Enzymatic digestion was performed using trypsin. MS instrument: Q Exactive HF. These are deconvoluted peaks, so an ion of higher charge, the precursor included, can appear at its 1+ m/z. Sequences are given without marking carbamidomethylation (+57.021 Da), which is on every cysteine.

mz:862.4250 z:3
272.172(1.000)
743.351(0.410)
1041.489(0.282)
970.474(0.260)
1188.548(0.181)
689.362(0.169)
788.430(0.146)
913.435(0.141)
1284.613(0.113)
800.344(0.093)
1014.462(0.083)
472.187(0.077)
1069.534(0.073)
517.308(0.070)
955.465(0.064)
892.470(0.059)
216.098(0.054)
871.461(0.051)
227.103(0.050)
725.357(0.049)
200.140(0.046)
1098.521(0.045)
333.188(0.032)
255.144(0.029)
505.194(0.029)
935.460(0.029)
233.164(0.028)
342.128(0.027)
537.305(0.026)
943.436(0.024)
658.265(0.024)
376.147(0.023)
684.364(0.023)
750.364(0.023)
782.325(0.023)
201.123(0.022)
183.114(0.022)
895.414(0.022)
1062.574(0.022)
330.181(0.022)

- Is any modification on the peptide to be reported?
  No, none.

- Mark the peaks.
  272.172 → y2 +PR
743.351 → y6
970.474 → y8 +NL
1069.534 → y9 +V
1284.613 → y11 +SQ
376.147 → b3 +YPD
505.194 → b4 +E
800.344 → b7 +PPT
913.435 → b8 +I
1041.489 → b9 +Q
1188.548 → b10 +F
255.144 → y2-NH3
782.325 → b7-H2O
895.414 → b8-H2O
183.114 → int IS-H2O
201.123 → int IS
216.098 → int SQ
227.103 → int EP
342.128 → int PDE
472.187 → int PCVD
537.305 → int PPTIQ

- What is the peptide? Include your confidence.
  YPDEPPTIQFISQVNLPCVDPR [very strong, 99%]